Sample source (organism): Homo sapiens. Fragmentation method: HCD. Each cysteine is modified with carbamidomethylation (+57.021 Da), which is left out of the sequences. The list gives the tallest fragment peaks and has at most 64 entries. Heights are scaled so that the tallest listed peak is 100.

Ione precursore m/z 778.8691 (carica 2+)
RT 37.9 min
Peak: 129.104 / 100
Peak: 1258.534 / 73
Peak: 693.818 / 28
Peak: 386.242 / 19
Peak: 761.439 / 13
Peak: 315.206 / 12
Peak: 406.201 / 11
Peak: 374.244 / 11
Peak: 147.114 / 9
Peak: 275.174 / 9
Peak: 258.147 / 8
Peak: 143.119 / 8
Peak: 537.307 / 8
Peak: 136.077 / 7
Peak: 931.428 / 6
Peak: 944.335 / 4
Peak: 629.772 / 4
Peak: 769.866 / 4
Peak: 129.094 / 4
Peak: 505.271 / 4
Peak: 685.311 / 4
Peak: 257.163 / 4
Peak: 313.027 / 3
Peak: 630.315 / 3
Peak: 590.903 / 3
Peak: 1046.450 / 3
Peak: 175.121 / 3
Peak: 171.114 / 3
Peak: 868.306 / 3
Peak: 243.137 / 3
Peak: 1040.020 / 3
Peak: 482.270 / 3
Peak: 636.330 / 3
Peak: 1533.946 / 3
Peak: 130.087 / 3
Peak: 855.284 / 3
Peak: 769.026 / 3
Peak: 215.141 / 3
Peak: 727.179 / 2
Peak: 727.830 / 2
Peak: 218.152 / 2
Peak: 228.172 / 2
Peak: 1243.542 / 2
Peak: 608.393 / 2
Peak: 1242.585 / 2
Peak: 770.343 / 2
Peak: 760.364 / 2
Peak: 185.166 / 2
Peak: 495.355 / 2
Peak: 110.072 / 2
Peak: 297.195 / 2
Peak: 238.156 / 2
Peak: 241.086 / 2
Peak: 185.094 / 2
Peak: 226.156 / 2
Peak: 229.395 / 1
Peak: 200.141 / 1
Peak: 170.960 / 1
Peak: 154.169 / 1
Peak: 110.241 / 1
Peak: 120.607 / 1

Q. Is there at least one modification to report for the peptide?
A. No.

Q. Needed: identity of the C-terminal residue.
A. That is lysine (K).

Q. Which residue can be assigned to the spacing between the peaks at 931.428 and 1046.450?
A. Subtraction gives 115.022, which matches the residue mass of aspartate (D) (115.027).

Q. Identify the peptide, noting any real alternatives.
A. AVKPDDWDEDAPAK
Match probability: 99%

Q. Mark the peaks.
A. y1 (147.11); y2 (218.15); y3 (315.21); y4 (386.24); y6 (630.32); y8 (931.43); y9 (1046.45); y11 (1258.53); y11^2+ (629.77); y12^2+ (693.82); b2 (171.11); y1-H2O (129.10); y1-NH3 (130.09); y2-H2O (200.14); y3-H2O (297.20); y12-NH3^2+ (685.31); a2 (143.12); precursor-H2O^2+ (769.87); int KP (226.16); int VK (228.17)

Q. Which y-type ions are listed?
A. y1, y2, y3, y4, y6, y8, y9, y11 and y12.